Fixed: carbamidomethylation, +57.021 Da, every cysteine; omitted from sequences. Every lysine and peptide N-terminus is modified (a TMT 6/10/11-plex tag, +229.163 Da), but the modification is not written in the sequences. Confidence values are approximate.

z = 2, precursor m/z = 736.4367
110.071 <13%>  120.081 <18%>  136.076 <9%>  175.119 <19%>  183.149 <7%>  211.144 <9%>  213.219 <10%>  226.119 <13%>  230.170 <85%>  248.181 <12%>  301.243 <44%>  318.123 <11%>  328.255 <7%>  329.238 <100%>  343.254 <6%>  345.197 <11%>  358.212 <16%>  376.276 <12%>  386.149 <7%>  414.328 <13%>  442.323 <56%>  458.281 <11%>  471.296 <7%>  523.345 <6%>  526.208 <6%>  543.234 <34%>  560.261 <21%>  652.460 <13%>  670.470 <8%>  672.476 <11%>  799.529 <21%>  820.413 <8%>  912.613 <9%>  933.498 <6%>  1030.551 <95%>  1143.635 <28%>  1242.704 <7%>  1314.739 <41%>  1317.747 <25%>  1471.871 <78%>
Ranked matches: {"VIPLFLPQCR": 0.99}
Modifications: only the fixed ones
Molecular formula: C66[13C]4H115N16[15N]O15S
Precursor mass error: +0.3 ppm
Protein match: All-trans-retinol dehydrogenase [NAD(+)] ADH7 (ADH7, P40394)
Residues: 102-111
Taxon: Homo sapiens
Assigned peaks:
- 329.238: b1
- 1030.551: y8
- 230.170: cleaved tag
- 1471.871: precursor
- 442.323: b2
- 301.243: a1
- 543.234: y4-NH3
- 1143.635: y9
- 799.529: b5
- 560.261: y4
- 175.119: y1
- 120.081: Imm-F
- 358.212: int. PLF
- 652.460: b4
- 414.328: a2
- 226.119: int. PQ
- 318.123: y2-NH3
- 912.613: b6
- 211.144: int. IP
- 820.413: y6
- 386.149: int. PQC
- 471.296: int. IPLF
- 183.149: int. IP-CO
- 933.498: y7

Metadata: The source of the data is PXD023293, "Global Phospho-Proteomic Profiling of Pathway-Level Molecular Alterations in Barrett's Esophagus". Species of origin: Homo sapiens. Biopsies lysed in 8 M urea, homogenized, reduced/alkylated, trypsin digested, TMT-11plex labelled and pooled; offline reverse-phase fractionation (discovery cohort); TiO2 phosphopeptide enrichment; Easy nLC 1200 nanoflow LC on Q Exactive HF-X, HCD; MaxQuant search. Experimental condition: material: esophageal biopsy; multiplexed: Barrett's esophagus, paired adjacent normal and non-Barrett's control biopsies. Digestion of the proteins employed trypsin. Instrument = Q Exactive HF-X. Fragment m/z values are singly charged equivalents where a charge could be assigned, and as recorded otherwise.